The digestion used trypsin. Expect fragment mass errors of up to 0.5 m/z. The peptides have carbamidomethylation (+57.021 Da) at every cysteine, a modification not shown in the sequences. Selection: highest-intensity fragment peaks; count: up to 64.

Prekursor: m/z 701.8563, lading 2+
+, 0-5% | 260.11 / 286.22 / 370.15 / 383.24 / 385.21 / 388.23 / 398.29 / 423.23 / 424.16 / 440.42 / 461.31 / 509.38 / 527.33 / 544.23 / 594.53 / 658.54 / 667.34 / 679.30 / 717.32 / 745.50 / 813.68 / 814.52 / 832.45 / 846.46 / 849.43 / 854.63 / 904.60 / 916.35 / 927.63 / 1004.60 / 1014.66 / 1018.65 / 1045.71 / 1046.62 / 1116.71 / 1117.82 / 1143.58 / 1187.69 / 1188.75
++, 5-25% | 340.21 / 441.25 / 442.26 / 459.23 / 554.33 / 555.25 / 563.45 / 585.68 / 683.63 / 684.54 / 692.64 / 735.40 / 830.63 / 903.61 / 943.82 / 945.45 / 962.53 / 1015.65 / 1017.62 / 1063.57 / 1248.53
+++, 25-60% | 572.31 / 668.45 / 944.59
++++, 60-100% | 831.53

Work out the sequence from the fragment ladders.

With m/z 701.8563 and charge 2+, the precursor has a neutral mass of 1401.698 Da.

y series, reading in from the C-terminus, initial value water plus a proton (19.018):
y ion 340.21: +321.19 = a stretch of undetermined residues
y ion 668.45: +328.24 = a stretch of undetermined residues
y ion 831.53: +163.08 = Y
y ion 944.59: +113.06 = L/I
y ion 1015.65: +71.06 = A
Interval from the last y ion to the full peptide (MH+): 387.06 = a stretch of undetermined residues

b series, N-terminal residue first, counted from a proton (1.007):
b ion 260.11: +259.10 = maybe C(+57.02) + V, or K/Q + M; order not shown
b ion 388.23: +128.12 = K/Q
b ion 459.23: +71.00 = A
b ion 572.31: +113.08 = L/I
b ion 735.40: +163.09 = Y
b ion 849.43: +114.03 = N
b ion 962.53: +113.10 = L/I
b ion 1063.57: +101.04 = T
b ion 1248.53: +184.96 = maybe A + N, or G + K/Q; order not shown
The whole peptide (MH+ - H2O) lies 136.16 above the last b ion, matching a stretch of undetermined residues

Together the steps give {259.10}(K/Q)ALYNLT{184.96}{136.16}, with each open stretch written as its mass. I and L are not distinguished.

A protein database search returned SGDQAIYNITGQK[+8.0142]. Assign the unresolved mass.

The gap of 259.10 is SGD, calculated 259.080.
The gap of 184.96 is GQ, calculated 185.080.
The gap of 136.16 is K[+8.0142], calculated 136.109.
Total: 1401.698 Da calculated, 1401.698 Da from the precursor.

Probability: 99%
Peak assignments:
y3: 340.21
y6: 668.45
y7: 831.53
y8: 944.59
y9: 1015.65
y12++: 658.54
b3: 260.11
b4: 388.23
b5: 459.23
b6: 572.31
b7: 735.40
b8: 849.43
b9: 962.53
b10: 1063.57
b12: 1248.53
y7-NH3: 814.52
y8-NH3: 927.63
b4-H2O: 370.15
b7-H2O: 717.32
b10-NH3: 1046.62
b5-H2O or y4: 441.25
y5 or b6-H2O: 554.33
prec-H2O++: 692.64